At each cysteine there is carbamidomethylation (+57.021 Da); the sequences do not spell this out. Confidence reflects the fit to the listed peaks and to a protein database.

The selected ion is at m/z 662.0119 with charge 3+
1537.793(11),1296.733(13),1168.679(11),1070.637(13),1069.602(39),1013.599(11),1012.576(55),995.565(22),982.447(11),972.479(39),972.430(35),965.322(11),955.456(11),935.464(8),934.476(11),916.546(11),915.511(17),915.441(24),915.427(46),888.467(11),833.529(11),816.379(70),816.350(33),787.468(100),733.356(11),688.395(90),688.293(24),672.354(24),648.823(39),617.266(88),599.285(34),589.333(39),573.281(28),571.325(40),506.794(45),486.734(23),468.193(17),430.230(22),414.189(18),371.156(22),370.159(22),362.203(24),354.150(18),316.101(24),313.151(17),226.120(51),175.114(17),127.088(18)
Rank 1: DPSAM(ox)VAQVGPQVVNINTK [98%]
Modified residues: oxidation on M5 | Formula: C84H142N24O29S | Calculated mass: 1983.0095 Da | Precursor mass error: +2.2 ppm | Explained intensity: 58% | Cleavages seen: 11 of 18 | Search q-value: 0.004 | Observed mass: 1983.014 Da | Termini: one end was not made by the enzyme | Order taken from the database: D1-A4, M5-V6, N15-I16, N17-K19
Marked peaks:
int(PQ)	226.120
y3	362.203
b4	371.156
y9²⁺	506.794
y5-H2O	571.325
y5	589.333
b6	617.266
b7	688.293
y6	688.395
y7	787.468
b8	816.350
b9	915.427
y8	915.511
b10	972.430
y9-NH3	995.565
y9	1012.576
y10	1069.602
y11	1168.679
y12	1296.733

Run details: The sample: organism: Mycobacterium bovis BCG; medium: Sauton medium; extract: SDS-PAGE gel band, in-gel trypsin digest. The proteins underwent trypsin digestion. Instrument = TripleTOF 5600.